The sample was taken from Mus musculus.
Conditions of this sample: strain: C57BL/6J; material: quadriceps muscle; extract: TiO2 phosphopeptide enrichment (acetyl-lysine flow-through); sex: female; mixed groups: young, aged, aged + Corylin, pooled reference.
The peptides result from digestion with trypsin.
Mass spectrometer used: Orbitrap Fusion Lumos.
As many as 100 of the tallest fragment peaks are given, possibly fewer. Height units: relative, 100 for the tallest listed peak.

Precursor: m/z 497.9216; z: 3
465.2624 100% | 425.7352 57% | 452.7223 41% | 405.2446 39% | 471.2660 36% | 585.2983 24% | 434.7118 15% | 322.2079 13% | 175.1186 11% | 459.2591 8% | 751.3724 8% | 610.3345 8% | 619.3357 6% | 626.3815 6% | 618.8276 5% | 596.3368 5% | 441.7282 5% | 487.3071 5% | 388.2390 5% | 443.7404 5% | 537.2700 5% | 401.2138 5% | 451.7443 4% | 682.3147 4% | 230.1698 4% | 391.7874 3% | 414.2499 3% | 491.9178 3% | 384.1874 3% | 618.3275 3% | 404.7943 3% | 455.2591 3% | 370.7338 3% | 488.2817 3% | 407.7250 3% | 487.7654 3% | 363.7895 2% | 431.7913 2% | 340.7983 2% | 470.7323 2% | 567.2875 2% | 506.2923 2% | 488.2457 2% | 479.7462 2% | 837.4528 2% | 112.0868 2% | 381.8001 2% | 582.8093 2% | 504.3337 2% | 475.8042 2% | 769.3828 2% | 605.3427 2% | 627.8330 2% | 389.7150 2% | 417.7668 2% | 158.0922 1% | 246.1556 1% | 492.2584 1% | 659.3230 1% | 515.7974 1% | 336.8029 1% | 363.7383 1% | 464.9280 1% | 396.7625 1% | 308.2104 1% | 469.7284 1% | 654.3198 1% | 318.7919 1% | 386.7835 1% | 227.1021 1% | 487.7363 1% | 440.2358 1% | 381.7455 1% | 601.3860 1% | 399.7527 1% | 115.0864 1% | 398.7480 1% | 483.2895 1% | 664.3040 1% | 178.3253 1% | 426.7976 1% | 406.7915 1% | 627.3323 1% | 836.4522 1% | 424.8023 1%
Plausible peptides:
1. (tmt)-SAVRPS(ph)PSPER	99%
Chemical formula: C57[13C]4H104N18[15N]O22P
Theoretical neutral mass: 1490.7445 Da
Bond coverage: 8 of 10
From protein: Serine/arginine repetitive matrix protein 2 (Srrm2, Q8BTI8)
Location: 344-354
Species: Mus musculus
Measured neutral mass: 1490.743 Da
Interpreted peaks:
y1 175.1186
y3 401.2138
y4 488.2457
y5 585.2983
b2 388.2390
b3 487.3071
b4^2+ 322.2079
b5^2+ 370.7338
b10^2+ 659.3230
y1-NH3 158.0922
y3-NH3 384.1874
y5-H2O 567.2875
y6-H3PO4 654.3198
y7-H3PO4 751.3724
b4-NH3 626.3815
b6-H3PO4^2+ 405.2446
b8-H2O^2+ 537.2700
b10-H3PO4^2+ 610.3345
parent-H3PO4^3+ 465.2624
parent-H2O^3+ 491.9178
internal PE 227.1021
imm R-NH3 112.0868
cleaved tag 230.1698